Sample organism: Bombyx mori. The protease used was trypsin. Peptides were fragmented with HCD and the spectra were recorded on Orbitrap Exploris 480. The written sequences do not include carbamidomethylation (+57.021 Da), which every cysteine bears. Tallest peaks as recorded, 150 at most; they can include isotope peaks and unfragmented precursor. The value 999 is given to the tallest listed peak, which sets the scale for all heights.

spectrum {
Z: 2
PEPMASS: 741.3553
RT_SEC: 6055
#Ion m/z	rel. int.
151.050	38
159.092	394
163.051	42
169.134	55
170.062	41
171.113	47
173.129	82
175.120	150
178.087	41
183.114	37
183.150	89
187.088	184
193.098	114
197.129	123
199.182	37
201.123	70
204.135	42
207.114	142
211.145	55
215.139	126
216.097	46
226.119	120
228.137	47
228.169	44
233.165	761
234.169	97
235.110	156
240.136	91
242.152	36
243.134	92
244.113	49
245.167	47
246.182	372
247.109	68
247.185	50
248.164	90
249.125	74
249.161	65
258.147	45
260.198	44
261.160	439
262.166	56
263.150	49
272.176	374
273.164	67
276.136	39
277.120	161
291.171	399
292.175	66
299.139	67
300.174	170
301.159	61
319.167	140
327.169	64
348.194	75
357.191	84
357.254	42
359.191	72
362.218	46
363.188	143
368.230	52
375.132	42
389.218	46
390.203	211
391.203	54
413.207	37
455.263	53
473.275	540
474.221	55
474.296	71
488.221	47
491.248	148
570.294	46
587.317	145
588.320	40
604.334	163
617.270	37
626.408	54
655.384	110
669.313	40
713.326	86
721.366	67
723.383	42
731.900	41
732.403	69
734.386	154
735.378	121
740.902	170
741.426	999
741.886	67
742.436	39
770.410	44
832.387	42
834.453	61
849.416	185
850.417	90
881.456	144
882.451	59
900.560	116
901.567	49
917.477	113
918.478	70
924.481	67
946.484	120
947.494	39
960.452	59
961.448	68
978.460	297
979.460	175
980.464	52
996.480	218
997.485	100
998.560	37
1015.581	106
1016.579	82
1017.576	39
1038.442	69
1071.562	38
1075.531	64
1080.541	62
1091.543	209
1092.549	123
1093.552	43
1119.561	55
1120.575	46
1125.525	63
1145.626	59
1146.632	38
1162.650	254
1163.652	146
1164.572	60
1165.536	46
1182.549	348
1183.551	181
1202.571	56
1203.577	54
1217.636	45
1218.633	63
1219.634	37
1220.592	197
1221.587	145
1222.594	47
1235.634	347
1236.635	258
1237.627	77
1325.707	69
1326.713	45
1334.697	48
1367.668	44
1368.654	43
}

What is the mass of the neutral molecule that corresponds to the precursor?
It comes to 1480.696 Da, via (m/z − 1.00728) × 2.

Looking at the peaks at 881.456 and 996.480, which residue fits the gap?
Gap 115.024: asparagine (N) with deamidation, residue mass 115.027.

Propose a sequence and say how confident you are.
  LWGEN[+0.9840]FFNPQTK [99%]

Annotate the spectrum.
159.092 W immonium; 248.164 y2; 272.176 a2; 300.174 b2; 327.169 int PQT; 357.191 b3; 359.191 y3-NH3; 455.263 y4-H2O; 473.275 y4; 570.294 y5-NH3; 587.317 y5; 588.320 y5 isotope; 734.386 y6; 881.456 y7; 882.451 y7 isotope; 978.460 y8-H2O; 979.460 y8-H2O isotope; 980.464 y8-H2O 2nd isotope; 996.480 y8; 997.485 y8 isotope; 1125.525 y9; 1165.536 y10-NH3; 1182.549 y10; 1183.551 y10 isotope

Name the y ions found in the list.
y2, y4, y5, y6, y7, y8, y9 and y10.